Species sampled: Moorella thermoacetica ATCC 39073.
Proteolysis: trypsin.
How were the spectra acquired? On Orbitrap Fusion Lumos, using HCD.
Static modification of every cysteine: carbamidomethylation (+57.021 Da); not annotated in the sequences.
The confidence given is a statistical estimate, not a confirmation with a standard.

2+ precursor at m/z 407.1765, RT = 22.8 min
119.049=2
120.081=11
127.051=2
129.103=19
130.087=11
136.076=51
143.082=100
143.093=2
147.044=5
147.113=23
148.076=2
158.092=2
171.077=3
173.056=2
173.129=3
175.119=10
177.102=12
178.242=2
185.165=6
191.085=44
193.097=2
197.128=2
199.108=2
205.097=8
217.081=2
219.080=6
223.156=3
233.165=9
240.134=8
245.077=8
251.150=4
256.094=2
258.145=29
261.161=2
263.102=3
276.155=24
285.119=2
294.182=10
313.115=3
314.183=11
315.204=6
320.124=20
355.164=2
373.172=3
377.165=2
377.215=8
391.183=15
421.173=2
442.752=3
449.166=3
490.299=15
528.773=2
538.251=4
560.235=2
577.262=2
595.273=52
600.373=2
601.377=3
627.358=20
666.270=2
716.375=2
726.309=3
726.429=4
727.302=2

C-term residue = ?
K = lysine.

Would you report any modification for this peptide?
The answer is no.

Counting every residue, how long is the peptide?
Residues: 7.

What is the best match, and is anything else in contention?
{"SMGFDEK": "99%"}

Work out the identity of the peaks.
147.113 [y1] | 276.155 [y2] | 391.183 [y3] | 538.251 [y4] | 595.273 [y5] | 726.309 [y6] | 219.080 [b2] | 129.103 [y1-H2O] | 130.087 [y1-NH3] | 258.145 [y2-H2O] | 373.172 [y3-H2O] | 577.262 [y5-H2O] | 191.085 [a2] | 320.124 [int GFD] | 449.166 [int GFDE] | 120.081 [immonium F]

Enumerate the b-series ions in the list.
b2.

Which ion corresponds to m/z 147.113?
Identity of m/z 147.113: y1 - the last residue (K), charge 1+.

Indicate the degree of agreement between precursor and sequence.
The calculated m/z equals 407.1760; accordingly, the error equals +1.2 ppm.

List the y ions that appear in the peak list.
y1, y2, y3, y4, y5 and y6.